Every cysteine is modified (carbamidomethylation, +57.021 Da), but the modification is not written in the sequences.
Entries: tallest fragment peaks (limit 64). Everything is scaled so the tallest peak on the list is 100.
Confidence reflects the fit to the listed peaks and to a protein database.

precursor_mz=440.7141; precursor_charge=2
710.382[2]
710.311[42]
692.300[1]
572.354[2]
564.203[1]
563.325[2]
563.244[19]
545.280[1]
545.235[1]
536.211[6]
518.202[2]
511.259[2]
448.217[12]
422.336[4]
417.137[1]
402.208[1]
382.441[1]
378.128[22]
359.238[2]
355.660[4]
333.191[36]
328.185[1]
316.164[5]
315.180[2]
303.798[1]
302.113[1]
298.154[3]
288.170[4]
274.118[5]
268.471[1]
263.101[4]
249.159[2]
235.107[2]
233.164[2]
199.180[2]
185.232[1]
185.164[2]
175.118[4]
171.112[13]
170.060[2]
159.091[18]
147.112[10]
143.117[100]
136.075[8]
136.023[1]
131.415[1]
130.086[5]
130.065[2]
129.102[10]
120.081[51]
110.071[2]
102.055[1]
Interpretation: GLFDDWK (prob. 0.99)
PTMs: none | Chemical formula: C42H57N9O12 | Mass error: +1.1 ppm | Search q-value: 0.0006 | Protein: Lipoxygenase homology domain-containing protein 1-like (LOC116288379, A0A6P8HEM2) | Measured neutral mass: 879.414 Da | Residues whose order the peaks leave open: G1-L2
Peak labels: imm(F) 120.08, y1-H2O 129.10, y1-NH3 130.09, a2 143.12, y1 147.11, imm(W) 159.09, b2 171.11, FD-CO internal 235.11, FD internal 263.10, DW-CO internal 274.12, DW internal 302.11, y2-H2O 315.18, y2-NH3 316.16, y2 333.19, y5++ 355.66, FDD internal 378.13, DDW internal 417.14, y3 448.22, y4-H2O 545.24, y4 563.24, FDDW internal 564.20, y5-H2O 692.30, y5 710.31

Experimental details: The specimen is from Actinia fragacea. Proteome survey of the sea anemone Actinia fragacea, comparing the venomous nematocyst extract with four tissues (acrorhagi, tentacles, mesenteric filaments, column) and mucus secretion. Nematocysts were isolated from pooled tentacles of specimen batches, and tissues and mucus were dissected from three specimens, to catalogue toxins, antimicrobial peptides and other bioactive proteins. Experimental condition: material: nematocysts; extract: SDT buffer protein extract, trypsin digest. Protein cleavage by trypsin. The data come from Q Exactive HF.